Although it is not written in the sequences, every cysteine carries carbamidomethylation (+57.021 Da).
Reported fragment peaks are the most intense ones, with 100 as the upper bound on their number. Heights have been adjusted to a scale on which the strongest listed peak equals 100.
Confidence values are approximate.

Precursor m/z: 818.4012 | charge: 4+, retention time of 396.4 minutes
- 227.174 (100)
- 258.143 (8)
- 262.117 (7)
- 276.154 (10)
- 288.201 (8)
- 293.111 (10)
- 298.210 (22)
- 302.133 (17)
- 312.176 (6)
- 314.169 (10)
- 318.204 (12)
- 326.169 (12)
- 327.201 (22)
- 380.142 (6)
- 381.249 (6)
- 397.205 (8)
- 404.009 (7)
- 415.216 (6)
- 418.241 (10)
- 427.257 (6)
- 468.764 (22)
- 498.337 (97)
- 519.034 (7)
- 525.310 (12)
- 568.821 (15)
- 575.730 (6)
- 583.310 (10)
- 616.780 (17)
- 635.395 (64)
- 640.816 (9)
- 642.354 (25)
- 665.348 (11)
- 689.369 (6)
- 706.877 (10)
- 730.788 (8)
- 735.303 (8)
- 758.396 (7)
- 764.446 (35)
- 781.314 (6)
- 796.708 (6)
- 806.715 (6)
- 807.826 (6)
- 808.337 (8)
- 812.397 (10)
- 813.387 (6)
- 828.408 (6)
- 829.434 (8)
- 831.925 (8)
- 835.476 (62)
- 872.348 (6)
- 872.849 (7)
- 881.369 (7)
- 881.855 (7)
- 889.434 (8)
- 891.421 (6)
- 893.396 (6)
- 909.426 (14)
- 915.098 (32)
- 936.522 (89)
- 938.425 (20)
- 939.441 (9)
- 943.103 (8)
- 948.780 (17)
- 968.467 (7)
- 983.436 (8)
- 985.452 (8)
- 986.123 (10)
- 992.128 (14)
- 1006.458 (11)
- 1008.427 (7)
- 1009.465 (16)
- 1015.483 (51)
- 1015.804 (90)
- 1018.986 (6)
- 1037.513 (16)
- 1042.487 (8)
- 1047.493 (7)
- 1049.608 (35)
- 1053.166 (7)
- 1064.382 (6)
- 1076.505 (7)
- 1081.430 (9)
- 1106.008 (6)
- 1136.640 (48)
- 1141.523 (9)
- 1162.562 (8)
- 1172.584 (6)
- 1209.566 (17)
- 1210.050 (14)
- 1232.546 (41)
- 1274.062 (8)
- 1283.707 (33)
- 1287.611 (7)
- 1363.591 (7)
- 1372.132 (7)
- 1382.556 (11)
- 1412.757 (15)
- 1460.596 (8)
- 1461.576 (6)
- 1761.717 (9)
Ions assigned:
  288.201 y2 +IR
  498.337 y4 +PI
  635.395 y5 +H
  318.204 y5^2
  764.446 y6 +E
  835.476 y7 +A
  418.241 y7^2
  936.522 y8 +T
  468.764 y8^2
  1049.608 y9 +L
  525.310 y9^2
  1136.640 y10 +S
  568.821 y10^2
  1283.707 y11 +F
  642.354 y11^2
  1412.757 y12 +E
  706.877 y12^2
  831.925 y14^2 +SY
  889.434 y15^2 +D
  968.467 y17^2 +GT
  1018.986 y18^2 +T
  1076.505 y19^2 +D
  1209.566 y21^2 +HE
  806.715 y21^3
  1274.062 y22^2 +E
  1372.132 y24^2 +PV
  915.098 y24^3
  948.780 y25^3 +T
  1015.483 y27^3 +AE
  1053.166 y28^3 +L
  227.174 b2 +IL
  298.210 b3 +A
  427.257 b4 +E
  293.111 int YE
  302.133 int AET
  314.169 int LAE
  326.169 int PVE
  380.142 int SYE
  415.216 int LAET
Sequence: ILAETPVEHEDTGTDSYEFSLTAEHPIIR, 0.99
Precursor error: +0.9 ppm
Explained intensity: 60%
Backbone bonds with an ion: 22 of 28
Order taken from the database: P6-V7, H9-E10, G13-T14, S16-Y17, P26-I27, I28-R29

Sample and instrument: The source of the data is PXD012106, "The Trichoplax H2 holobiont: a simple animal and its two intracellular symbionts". The sample was obtained from Trichoplax sp. H2. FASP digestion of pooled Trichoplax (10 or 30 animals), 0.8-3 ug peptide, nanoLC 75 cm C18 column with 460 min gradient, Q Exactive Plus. Sample details: material: whole animals. Enzyme used for proteolysis: trypsin. Note that fragmentation was by HCD.